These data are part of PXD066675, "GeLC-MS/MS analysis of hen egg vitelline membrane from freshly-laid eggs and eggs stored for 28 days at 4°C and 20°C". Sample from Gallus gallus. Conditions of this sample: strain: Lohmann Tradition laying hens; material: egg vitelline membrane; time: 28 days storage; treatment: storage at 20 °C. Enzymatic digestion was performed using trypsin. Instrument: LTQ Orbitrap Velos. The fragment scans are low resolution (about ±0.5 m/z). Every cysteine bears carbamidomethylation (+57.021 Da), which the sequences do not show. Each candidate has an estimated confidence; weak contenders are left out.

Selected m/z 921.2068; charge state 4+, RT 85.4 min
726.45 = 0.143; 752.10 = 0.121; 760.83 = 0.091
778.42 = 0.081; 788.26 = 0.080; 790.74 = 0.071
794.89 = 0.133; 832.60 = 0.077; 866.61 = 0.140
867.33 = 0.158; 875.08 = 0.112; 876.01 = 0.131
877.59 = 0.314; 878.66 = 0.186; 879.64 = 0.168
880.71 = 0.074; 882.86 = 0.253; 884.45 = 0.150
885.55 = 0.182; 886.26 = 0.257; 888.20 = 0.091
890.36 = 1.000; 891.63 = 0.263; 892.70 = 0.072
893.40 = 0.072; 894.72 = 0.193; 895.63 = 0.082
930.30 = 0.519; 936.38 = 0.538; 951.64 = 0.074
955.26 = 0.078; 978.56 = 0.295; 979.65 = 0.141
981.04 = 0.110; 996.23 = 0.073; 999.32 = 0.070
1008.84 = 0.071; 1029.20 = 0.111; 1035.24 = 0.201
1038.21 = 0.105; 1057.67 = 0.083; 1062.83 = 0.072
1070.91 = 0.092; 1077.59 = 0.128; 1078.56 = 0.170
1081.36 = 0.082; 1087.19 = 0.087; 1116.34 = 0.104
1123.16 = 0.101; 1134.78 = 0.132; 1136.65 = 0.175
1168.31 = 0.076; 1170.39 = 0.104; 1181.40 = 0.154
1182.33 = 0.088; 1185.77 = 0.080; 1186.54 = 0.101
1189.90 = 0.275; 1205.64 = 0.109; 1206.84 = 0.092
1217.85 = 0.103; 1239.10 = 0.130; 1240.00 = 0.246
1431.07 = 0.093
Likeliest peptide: HSSLNAAHNTVTFAAGLH[+15.9949]ECGSVVQVTPDTLIYR
Confidence in the match: 30%
Measured neutral mass: 3680.798 Da
Ions assigned:
877.59	y7
978.56	y8
1077.59	y9
1205.64	y10
1116.34	y20++
726.45	b14++
1189.90	b23++
1239.10	b24++
878.66	y7 isotope
979.65	y8 isotope